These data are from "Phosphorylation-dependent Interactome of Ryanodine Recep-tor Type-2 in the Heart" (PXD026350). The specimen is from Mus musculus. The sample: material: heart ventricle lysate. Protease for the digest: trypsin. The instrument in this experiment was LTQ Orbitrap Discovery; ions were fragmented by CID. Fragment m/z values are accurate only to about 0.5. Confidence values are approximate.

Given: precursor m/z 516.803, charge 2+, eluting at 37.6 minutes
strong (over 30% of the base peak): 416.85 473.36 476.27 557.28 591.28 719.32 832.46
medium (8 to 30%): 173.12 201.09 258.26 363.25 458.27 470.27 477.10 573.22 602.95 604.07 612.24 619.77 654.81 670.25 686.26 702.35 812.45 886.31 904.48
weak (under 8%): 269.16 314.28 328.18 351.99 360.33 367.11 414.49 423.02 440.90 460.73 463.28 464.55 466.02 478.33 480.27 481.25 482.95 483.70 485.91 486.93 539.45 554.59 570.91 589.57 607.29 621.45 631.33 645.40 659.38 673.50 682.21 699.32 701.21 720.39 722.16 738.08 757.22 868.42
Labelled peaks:
363.25  y3 +SEK
476.27  y4 +I
591.28  y5 +D
719.32  y6 +K
832.46  y7 +L
416.85  y7^2+
473.36  y8^2+ +L
201.09  b2 +SL
314.28  b3 +L
557.28  b5 +KD
670.25  b6 +I
458.27  y4-H2O
573.22  y5-H2O
702.35  y6-NH3
868.42  b8-H2O
173.12  a2
477.10  y4 isotope
720.39  y6 isotope
Candidates:
  SLLKDISEK 0.99
PTMs: none
Molecular formula: C45H81N11O16
Cleavages seen: 6 of 8
Precursor neutral mass: 1031.591 Da
Stretches of unproven order: S7-K9